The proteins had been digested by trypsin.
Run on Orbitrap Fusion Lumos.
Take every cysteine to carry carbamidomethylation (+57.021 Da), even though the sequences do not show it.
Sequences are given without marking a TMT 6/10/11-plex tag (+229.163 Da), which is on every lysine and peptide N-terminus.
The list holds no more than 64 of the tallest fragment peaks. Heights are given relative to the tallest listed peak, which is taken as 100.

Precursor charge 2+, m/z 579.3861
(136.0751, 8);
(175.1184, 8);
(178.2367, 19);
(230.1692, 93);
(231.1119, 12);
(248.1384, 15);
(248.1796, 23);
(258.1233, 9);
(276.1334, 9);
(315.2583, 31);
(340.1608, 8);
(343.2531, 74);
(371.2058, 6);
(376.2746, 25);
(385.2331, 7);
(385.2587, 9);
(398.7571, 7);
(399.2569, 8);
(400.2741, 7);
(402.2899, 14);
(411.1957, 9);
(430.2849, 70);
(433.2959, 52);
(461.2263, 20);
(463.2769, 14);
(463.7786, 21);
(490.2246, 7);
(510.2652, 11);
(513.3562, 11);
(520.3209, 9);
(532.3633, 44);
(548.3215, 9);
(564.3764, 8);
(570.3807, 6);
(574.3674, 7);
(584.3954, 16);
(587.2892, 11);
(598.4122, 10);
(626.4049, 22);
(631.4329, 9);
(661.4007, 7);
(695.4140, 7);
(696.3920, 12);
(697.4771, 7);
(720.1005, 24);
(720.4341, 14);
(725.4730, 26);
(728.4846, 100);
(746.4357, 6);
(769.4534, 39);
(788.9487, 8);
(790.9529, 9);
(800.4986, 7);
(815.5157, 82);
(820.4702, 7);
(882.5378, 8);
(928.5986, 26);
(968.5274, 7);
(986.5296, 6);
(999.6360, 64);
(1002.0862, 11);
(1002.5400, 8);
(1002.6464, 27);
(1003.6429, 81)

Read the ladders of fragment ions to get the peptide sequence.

Charge 2+ and m/z 579.3861 put the neutral mass of the precursor at 1156.758 Da.

The y series goes from the C-terminus, and its starting value is water plus a proton (19.018):
y1 376.2746: +357.2568 = K(+229.16)
y2 433.2959: +57.0213 = G
y3 532.3633: +99.0674 = V
y4 631.4329: +99.0696 = V
y5 728.4846: +97.0517 = P
y6 815.5157: +87.0311 = S
Mass difference, last y ion to MH+: 342.25 = L/I with the terminal +229.16

In the b series, reading runs from the N-terminus and begins at a proton (1.007):
b1 343.2531: +342.2458 = L/I with the terminal +229.16
b2 430.2849: +87.0318 = S
b4 626.4049: +196.1200 = a gap, perhaps P + V
b5 725.4730: +99.0681 = V
What is left from the last b ion to MH+ less water: 414.28 = a gap, perhaps G + K(+229.16)

It matches LSPVVGK, which is 1156.759 Da by calculation. Telling L from I takes more than these masses.

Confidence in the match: very strong
Assignments:
cleaved tag	230.1692
a1	315.2583
b1	343.2531
y1	376.2746
y6-H2O++	399.2569
a2	402.2899
b2	430.2849
y2	433.2959
y3	532.3633
parent-H2O++	570.3807
a4	598.4122
b4	626.4049
y4	631.4329
a5	697.4771
b5	725.4730
y5	728.4846
y6	815.5157